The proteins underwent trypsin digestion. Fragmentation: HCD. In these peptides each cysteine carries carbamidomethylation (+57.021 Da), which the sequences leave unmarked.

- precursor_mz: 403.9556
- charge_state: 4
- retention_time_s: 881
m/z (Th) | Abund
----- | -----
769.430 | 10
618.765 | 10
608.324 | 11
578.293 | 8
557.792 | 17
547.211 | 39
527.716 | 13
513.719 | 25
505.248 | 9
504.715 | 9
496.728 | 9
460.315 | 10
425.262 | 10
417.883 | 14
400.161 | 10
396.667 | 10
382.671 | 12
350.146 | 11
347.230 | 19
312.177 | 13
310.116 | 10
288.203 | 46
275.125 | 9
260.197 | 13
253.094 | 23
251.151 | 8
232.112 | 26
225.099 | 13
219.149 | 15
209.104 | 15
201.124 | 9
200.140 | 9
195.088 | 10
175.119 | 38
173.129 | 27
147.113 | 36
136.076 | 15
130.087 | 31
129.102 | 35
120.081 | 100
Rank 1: VFDHHAHDGHISLK 99%
Bonds covered: 7 of 13 | Observed mass: 1611.793 Da
Ions assigned: 120.081 [F immonium], 129.102 [y1-H2O], 130.087 [y1-NH3], 147.113 [y1], 219.149 [a2], 260.197 [y2], 310.116 [internal HDG], 347.230 [y3], 400.161 [internal FDH], 417.883 [y11^3], 460.315 [y4], 505.248 [y13^3], 557.792 [y10^2]